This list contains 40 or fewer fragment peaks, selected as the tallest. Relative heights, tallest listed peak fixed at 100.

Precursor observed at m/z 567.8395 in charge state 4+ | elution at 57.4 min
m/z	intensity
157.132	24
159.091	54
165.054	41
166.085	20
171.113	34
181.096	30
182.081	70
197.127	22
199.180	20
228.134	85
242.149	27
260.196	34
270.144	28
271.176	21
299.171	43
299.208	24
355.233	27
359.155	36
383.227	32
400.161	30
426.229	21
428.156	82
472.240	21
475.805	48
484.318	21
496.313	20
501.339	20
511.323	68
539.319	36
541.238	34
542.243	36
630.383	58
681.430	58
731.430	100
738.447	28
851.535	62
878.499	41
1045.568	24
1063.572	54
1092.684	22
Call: [Carbamidomethyl]-IKPTALIGVAAIGGAFTEQILK
Estimated confidence: 0.70
Also possible: IK[Carbamidomethyl]PTALIGVAAIGGAFTEQILK (0.05)
Labelled peaks (best match): b1 = 171.11, int. GVA = 228.13, int. QI = 242.15, y2 = 260.20, int. PTA = 270.14, int. GVAA = 299.17, b2 = 299.21, int. QIL = 355.23, int. TEQ = 359.16, int. PTAL = 383.23, int. TEQI = 472.24, b9²⁺ = 475.81, y4-NH3 = 484.32, int. PTALI = 496.31, y4 = 501.34, b10²⁺ = 511.32, y5 = 630.38, b6 = 681.43, y6 = 731.43, b8 = 851.54, y7 = 878.50, y10-H2O = 1045.57, y10 = 1063.57, b11 = 1092.68

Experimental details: Recorded for this sample: genotype: wild type. The digesting enzyme was trypsin. Fragment ions were generated by HCD.